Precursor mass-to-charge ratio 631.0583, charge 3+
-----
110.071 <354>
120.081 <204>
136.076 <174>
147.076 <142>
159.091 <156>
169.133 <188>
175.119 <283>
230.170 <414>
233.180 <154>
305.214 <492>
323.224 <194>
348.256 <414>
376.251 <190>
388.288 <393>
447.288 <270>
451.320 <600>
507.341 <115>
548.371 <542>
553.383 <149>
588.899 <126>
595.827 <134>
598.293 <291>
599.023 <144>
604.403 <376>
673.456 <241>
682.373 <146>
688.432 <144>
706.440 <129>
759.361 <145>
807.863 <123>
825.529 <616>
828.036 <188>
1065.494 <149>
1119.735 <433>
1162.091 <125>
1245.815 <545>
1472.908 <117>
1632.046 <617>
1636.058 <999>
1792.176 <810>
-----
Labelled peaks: 451.320 -> y1, 1245.815 -> b7-H3PO4, 548.371 -> y2, 305.214 -> cleaved tag, 348.256 -> a1, 447.288 -> b2, 673.456 -> b4, 376.251 -> b1, 553.383 -> b5(2+), 688.432 -> y4-H3PO4, 588.899 -> b6(2+)
Proposed peptide: [TMTpro]-AALLK[TMTpro]AS[Phospho]PK[TMTpro] (prob. 99%)
Formula: C65[13C]21H151N14[15N]6O23P
Precursor error: +0.3 ppm
Explained intensity: 31%
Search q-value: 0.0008
Order not fixed by the main ion series: none

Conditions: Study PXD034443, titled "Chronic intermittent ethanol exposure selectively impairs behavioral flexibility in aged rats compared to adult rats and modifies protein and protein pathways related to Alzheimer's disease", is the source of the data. The biological material was derived from Rattus norvegicus. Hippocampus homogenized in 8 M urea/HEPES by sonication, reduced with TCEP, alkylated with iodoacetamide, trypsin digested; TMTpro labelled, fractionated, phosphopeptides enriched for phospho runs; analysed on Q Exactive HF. The sample: material: hippocampus; time: aged (70 weeks old at start); extract: phosphopeptide enrichment; tmt mix: ethanol gavage and water gavage rats; fraction: 4. The peptides come from proteins digested with trypsin. Spectra were acquired on Q Exactive HF.